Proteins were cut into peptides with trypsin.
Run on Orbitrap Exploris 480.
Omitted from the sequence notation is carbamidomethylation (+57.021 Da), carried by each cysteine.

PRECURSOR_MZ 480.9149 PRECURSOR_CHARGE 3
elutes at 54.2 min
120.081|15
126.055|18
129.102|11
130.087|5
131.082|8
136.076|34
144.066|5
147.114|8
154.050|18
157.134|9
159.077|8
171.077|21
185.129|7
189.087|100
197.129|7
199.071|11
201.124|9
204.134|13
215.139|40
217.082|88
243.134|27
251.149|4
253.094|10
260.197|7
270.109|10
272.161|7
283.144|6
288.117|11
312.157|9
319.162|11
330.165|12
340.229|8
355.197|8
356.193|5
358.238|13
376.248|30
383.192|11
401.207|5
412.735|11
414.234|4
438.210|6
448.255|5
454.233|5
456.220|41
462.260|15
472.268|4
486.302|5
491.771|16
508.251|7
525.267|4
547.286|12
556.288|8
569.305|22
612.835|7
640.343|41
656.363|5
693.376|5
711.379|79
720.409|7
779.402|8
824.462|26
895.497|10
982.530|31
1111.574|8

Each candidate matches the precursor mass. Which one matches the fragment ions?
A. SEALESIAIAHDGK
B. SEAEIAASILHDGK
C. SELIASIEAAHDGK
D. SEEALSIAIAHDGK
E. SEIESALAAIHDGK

E. The counts of b and y ions that match are 13 for A, 8 for B, 9 for C, 11 for D and 19 for E.

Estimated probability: 99%
Fragment ions:
129.102 → y1-H2O
130.087 → y1-NH3
131.082 → internal-SA-CO
147.114 → y1
157.134 → internal-AL-CO
159.077 → internal-SA
185.129 → internal-AL
189.087 → a2
199.071 → b2-H2O
204.134 → y2
215.139 → internal-EI-CO
217.082 → b2
243.134 → internal-EI
251.149 → internal-IH
253.094 → internal-HD
270.109 → internal-ESA-H2O
272.161 → internal-SAL
288.117 → internal-ESA
312.157 → b3-H2O
319.162 → y3
330.165 → b3
356.193 → y7++
412.735 → y8++
438.210 → y4-H2O
448.255 → y9++
456.220 → y4
491.771 → y10++
547.286 → y11-H2O++
556.288 → y11++
569.305 → y5
612.835 → y12++
640.343 → y6
693.376 → y7-H2O
711.379 → y7
824.462 → y8
895.497 → y9
982.530 → y10
1111.574 → y11